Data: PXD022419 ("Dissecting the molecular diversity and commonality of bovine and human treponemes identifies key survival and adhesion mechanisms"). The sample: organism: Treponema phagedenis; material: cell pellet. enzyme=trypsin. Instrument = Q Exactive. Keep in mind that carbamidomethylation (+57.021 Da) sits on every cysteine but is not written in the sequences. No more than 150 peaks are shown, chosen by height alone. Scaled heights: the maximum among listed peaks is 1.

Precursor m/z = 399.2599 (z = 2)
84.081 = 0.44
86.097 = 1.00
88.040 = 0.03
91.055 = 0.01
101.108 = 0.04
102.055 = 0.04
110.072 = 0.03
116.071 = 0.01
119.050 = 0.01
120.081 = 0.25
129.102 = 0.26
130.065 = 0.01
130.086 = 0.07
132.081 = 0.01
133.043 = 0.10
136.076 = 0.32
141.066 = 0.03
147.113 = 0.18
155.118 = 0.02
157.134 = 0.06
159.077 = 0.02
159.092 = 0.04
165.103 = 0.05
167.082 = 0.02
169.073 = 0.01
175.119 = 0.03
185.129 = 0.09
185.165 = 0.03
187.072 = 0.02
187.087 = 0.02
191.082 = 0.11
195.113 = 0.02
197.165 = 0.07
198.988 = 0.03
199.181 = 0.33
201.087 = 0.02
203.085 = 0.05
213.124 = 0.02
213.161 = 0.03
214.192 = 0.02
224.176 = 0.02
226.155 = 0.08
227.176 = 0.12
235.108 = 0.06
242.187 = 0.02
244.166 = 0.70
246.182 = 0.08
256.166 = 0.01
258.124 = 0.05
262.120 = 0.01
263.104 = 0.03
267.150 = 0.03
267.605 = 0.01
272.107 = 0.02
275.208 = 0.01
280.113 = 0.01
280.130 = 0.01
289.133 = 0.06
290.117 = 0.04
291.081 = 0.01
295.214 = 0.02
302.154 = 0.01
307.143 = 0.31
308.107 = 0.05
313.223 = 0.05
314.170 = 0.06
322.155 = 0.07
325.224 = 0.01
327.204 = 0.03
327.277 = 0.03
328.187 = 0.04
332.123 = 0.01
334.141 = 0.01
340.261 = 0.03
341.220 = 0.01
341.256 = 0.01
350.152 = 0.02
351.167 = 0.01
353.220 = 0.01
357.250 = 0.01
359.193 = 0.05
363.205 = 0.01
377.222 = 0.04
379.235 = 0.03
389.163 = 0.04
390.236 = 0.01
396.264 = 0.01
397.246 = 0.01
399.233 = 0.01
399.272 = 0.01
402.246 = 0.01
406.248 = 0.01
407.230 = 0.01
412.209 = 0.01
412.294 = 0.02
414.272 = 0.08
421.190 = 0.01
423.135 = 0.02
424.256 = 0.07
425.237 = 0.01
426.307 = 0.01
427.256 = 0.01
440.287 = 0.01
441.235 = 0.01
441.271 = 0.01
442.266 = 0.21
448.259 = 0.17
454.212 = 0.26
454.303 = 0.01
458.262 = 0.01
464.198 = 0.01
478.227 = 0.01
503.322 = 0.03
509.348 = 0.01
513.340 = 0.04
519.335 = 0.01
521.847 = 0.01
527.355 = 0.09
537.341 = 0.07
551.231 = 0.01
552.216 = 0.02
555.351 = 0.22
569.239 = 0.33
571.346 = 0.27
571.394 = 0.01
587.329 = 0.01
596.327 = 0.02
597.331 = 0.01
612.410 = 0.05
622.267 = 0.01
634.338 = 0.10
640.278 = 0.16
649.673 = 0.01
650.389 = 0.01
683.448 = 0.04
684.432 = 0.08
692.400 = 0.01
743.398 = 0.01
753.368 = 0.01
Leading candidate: LILVDPK (confident, 99%)
Chemical formula: C38H68N8O10
Theoretical neutral mass: 796.5058 Da
Precursor mass error: -0.7 ppm
Explained intensity: 42%
Backbone bonds with an ion: 6 of 6
Neutral mass: 796.505 Da
Residues the ladder does not order: none
Marked peaks: 147.113 y1 | 244.166 y2 | 359.193 y3 | 458.262 y4 | 571.346 y5 | 684.432 y6 | 227.176 b2 | 340.261 b3 | 129.102 y1-H2O | 130.086 y1-NH3 | 226.155 y2-H2O | 441.235 y4-NH3 | 199.181 a2 | 328.187 internal-LVD | 425.237 internal-LVDP | 441.271 internal-ILVD | 84.081 imm K-NH3 | 86.097 imm L/I | 88.040 imm D | 101.108 imm K
Probably co-isolated: KLAELADFCK (3+), giving 242.187 b2 | 307.143 y2 | 313.223 b3 | 442.266 b4 | 454.212 y3 | 555.351 b5 | 569.239 y4 | 640.278 y5